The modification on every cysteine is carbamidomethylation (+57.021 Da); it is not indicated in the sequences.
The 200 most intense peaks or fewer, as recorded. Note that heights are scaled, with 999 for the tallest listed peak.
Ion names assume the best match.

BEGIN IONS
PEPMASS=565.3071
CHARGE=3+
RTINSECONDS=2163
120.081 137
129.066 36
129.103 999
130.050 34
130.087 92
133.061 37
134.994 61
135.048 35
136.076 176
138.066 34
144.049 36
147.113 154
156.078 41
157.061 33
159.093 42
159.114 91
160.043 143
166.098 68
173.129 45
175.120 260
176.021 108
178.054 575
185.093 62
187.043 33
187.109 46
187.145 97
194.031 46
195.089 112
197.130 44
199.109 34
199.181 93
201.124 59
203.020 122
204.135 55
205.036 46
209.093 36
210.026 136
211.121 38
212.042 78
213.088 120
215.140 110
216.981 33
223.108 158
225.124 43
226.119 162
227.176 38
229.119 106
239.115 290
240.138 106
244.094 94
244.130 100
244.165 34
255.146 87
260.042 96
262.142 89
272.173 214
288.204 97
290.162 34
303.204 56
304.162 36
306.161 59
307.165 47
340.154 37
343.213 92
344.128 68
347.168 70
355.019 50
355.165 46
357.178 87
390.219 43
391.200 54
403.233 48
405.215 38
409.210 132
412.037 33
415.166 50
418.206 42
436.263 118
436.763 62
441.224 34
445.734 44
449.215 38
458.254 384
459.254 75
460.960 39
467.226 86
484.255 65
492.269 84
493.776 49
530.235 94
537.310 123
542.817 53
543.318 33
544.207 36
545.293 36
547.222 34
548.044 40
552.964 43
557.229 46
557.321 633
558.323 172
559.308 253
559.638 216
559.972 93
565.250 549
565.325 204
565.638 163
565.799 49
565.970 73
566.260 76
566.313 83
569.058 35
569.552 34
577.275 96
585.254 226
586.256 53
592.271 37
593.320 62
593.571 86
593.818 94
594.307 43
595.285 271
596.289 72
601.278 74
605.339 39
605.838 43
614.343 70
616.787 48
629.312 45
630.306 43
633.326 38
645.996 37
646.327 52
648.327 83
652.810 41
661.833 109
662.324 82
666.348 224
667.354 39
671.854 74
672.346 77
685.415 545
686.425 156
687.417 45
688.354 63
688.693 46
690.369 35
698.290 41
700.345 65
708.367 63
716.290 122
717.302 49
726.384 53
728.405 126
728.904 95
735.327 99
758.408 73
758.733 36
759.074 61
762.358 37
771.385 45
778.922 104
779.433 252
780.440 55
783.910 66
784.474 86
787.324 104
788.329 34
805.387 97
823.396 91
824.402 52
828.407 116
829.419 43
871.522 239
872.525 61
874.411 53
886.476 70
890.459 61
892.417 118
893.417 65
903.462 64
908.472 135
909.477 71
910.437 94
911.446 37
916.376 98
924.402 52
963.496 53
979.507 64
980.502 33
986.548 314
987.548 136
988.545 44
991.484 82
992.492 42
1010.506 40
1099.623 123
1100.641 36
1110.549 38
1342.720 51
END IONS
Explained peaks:
- y1 +R, 175.120
- y2 +P, 272.173
- y3 +W, 458.254
- y4 +V, 557.321
- y5 +K, 685.415
- y5++, 343.213
- y6 +V, 784.474
- y7 +S, 871.522
- y7++, 436.263
- y8 +D, 986.548
- y8++, 493.776
- y9 +I, 1099.623
- y10++ +Q, 614.343
- y11 +N(deam), 1342.720
- y11++, 671.854
- y12++ +L, 728.405
- y13++ +T, 778.922
- b2 +HT, 239.115
- b4 +LN(deam), 467.226
- b5 +Q, 595.285
- b6 +I, 708.367
- b7 +D, 823.396
- b8 +S, 910.437
- y2-NH3, 255.146
- y3-NH3, 441.224
- y10-H2O++, 605.339
- y10-NH3++, 605.838
- b4-H2O, 449.215
- b5-H2O, 577.275
- b6-H2O, 690.369
- b7-H2O, 805.387
- b8-H2O, 892.417
- b9-H2O, 991.484
- a2, 211.121
- prec-H2O+++, 559.308
- LN(deam)Q internal, 357.178
- imm. W, 159.093
- y7++ isotope, 436.763
- y3 isotope, 459.254
- y4 isotope, 558.323
- prec-H2O+++ isotope, 559.638
- prec-H2O+++ 2nd isotope, 559.972
- b5 isotope, 596.289
- y12++ isotope, 728.904
- b7 isotope, 824.402
- y7 isotope, 872.525
- b8-H2O isotope, 893.417
- b8 isotope, 911.446
- y8 isotope, 987.548
- y8 2nd isotope, 988.545
- b9-H2O isotope, 992.492
ID: HTLN(deam)QIDSVKVWPR
Confidence: 98%
Formula: C76H120N22O22; Calculated mass: 1692.8948 Da; Precursor mass error: +2.8 ppm; Matched intensity: 35%; Backbone bonds with an ion: 13 of 13; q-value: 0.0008; Protein: Alpha-2-HS-glycoprotein (AHSG, P12763); Taxon: Bos taurus; Precursor neutral mass: 1692.899 Da

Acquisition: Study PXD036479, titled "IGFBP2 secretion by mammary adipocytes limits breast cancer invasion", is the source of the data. Species sampled: Homo sapiens. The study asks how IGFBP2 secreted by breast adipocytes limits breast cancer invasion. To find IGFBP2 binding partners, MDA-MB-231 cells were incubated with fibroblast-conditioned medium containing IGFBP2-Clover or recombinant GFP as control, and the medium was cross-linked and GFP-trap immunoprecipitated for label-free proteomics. Conditioned medium cross-linked with DTBP, GFP-trap pull-down, on-bead reduction/alkylation and trypsin digestion, C18 desalting; 50-min gradient LC-MS/MS on Q Exactive HF; label-free quantification in Proteome Discoverer 2.5. Sample conditions: material: conditioned medium; extract: GFP-trap immunoprecipitation after DTBP cross-linking. enzyme=trypsin. Spectra from Q Exactive HF, fragmentation method HCD.